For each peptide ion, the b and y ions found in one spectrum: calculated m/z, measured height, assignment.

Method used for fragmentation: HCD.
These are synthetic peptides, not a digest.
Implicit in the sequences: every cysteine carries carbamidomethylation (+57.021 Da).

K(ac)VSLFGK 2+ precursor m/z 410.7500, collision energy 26
147.113 : 50 y1+
204.134 : 220 y2+
270.181 : 160 b2+
351.203 : 240 y3+
357.213 : 70 b3+
464.287 : 60 y4+
470.297 : 20 b4+
551.319 : 999 y5+
617.366 : 10 b5+
650.387 : 260 y6+

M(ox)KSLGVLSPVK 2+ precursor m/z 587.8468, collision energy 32
147.113 : 260 y1+
246.181 : 60 y2+
276.138 : 390 b2+
343.234 : 589 y3+
363.170 : 160 b3+
373.217 : 20 b7++
416.733 : 20 b8++
430.266 : 310 y4+
465.260 : 30 b9++
476.254 : 50 b4+
514.329 : 60 y10++
543.350 : 170 y5+
632.344 : 70 b6+
642.419 : 70 y6+
699.440 : 500 y7+
745.428 : 60 b7+
812.524 : 370 y8+
832.460 : 120 b8+
899.556 : 999 y9+
1027.651 : 70 y10+

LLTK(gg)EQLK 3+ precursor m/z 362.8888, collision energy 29
147.113 : 559 y1+
227.175 : 300 b2+
260.197 : 330 y2+
350.205 : 10 b5++
380.222 : 70 y5++
388.255 : 200 y3+
430.745 : 370 y6++
517.298 : 999 y4+
699.404 : 20 b5+
759.436 : 310 y5+
860.484 : 220 y6+

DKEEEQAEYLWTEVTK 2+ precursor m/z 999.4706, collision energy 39
147.113 : 509 y1+
244.129 : 450 b2+
248.160 : 999 y2+
347.229 : 390 y3+
373.172 : 509 b3+
476.271 : 320 y4+
502.214 : 210 b4+
577.319 : 460 y5+
618.275 : 40 b10++
631.257 : 100 b5+
759.316 : 90 b6+
763.398 : 340 y6+
830.353 : 100 b7+
876.483 : 130 y7+
959.395 : 130 b8+
1039.546 : 80 y8+
1122.459 : 150 b9+
1168.589 : 40 y9+
1235.543 : 110 b10+
1239.626 : 40 y10+

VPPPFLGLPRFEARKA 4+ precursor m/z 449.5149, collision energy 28
197.128 : 80 b2+
223.148 : 20 y4++
294.181 : 10 b3+
325.523 : 20 y8+++
391.234 : 20 b4+
445.288 : 10 y4+
487.780 : 300 y8++
501.293 : 180 y13+++
533.644 : 999 y14+++
538.302 : 90 b5+
544.322 : 30 y9++
565.995 : 120 y15+++
572.833 : 410 y10++
629.375 : 120 y11++
702.909 : 60 y12++
708.408 : 20 b7+
751.436 : 150 y13++
799.962 : 20 y14++

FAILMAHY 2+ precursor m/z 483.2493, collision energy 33
182.081 : 100 y1+
219.113 : 759 b2+
319.140 : 999 y2+
332.197 : 140 b3+
390.177 : 390 y3+
521.218 : 500 y4+
634.302 : 699 y5+
747.386 : 470 y6+
818.423 : 240 y7+

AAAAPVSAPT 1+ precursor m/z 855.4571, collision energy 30
143.081 : 60 b2+
214.119 : 569 b3+
217.118 : 639 y2+
285.156 : 599 b4+
288.155 : 70 y3+
382.208 : 260 b5+
481.277 : 240 b6+
568.309 : 999 b7+
571.309 : 889 y6+
639.346 : 490 b8+
642.346 : 80 y7+

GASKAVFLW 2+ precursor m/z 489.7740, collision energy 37
129.066 : 50 b2+
205.097 : 999 y1+
216.098 : 30 b3+
318.181 : 370 y2+
344.193 : 70 b4+
415.230 : 240 b5+
514.298 : 310 b6+
661.367 : 300 b7+
774.451 : 70 b8+
850.482 : 10 y7+